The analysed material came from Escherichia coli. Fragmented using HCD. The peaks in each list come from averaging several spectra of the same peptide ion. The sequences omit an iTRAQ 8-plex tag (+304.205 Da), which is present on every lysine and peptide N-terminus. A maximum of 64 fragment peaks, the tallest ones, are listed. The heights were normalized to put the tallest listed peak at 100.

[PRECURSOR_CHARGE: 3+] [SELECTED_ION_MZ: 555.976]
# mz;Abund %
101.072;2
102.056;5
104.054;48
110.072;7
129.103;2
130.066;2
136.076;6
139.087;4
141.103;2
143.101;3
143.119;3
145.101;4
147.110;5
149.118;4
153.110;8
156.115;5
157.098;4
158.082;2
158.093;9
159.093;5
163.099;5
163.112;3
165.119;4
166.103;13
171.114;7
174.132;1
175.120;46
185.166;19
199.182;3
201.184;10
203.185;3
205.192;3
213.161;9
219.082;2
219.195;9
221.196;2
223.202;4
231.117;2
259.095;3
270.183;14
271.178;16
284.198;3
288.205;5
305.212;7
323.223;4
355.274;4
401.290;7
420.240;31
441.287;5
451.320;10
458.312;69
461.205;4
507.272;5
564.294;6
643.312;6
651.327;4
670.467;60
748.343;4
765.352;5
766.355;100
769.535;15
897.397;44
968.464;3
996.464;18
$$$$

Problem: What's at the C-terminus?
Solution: It is arginine (R).

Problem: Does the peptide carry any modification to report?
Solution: No, there is none to report.

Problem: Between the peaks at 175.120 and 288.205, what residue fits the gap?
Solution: Between the peaks lies a gap of 113.085, matching leucine or isoleucine (L/I), for which the residue mass is 113.084.

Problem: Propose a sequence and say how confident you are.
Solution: DSGSDMVLVGLLR 99%

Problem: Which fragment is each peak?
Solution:
m/z 175.12: y1
m/z 288.21: y2
m/z 401.29: y3
m/z 458.31: y4
m/z 670.47: y6
m/z 769.54: y7
m/z 420.24: b1
m/z 507.27: b2
m/z 564.29: b3
m/z 651.33: b4
m/z 766.36: b5
m/z 897.40: b6
m/z 996.46: b7
m/z 158.09: y1-NH3
m/z 271.18: y2-NH3
m/z 441.29: y4-NH3
m/z 748.34: b5-H2O
m/z 968.46: a7
m/z 129.10: internal-VG-CO
m/z 143.12: internal-GL-CO
m/z 157.10: internal-VG
m/z 171.11: internal-GL
m/z 185.17: internal-VL-CO
m/z 213.16: internal-VL
m/z 231.12: internal-MV
m/z 270.18: internal-LVG
m/z 284.20: internal-GLL
m/z 104.05: imm M
m/z 305.21: whole tag

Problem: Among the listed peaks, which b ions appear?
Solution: b1, b2, b3, b4, b5, b6 and b7.

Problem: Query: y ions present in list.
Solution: y1, y2, y3, y4, y6 and y7.